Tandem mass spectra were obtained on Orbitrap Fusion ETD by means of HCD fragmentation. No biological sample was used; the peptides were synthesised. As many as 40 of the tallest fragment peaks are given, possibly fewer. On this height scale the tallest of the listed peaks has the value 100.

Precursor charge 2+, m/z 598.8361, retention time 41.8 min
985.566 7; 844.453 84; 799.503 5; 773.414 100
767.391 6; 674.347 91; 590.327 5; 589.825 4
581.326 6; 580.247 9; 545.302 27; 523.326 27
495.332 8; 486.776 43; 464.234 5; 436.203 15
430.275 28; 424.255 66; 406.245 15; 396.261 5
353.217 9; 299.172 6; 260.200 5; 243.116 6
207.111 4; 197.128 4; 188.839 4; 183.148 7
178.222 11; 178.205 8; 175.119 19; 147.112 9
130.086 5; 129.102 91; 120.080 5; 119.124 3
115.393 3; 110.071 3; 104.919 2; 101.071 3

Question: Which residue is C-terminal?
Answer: Arginine, symbol R.

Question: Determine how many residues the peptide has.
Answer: Length: 11 residues.

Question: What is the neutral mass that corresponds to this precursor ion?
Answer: Take the m/z, subtract 1.00728, multiply what remains by 2, and you get 1195.658 Da.

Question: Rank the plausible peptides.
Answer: [-17.0265]-QLKAVEDAIAR
Estimated confidence: near certain
Not ruled out: none close

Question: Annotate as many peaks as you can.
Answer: 101.071 (Q immonium), 175.119 (y1+), 197.128 (a2+), 207.111 (b2-H2O+), 353.217 (b3+), 396.261 (a4+), 406.245 (b4-H2O+), 424.255 (b4+), 430.275 (y4+), 486.776 (y9++), 523.326 (b5+), 545.302 (y5+), 589.825 (parent-H2O++), 590.327 (parent-NH3++), 674.347 (y6+), 767.391 (b7+), 773.414 (y7+), 844.453 (y8+)

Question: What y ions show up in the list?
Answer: y1, y4, y5, y6, y7, y8 and y9.

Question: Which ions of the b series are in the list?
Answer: b3, b4, b5 and b7.

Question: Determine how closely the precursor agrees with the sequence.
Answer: The m/z calculates to 598.8353, so the error is +1.3 ppm.

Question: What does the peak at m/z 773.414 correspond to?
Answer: m/z 773.414 is due to y7+, that is, the last 7 residues (VEDAIAR), charge 1+.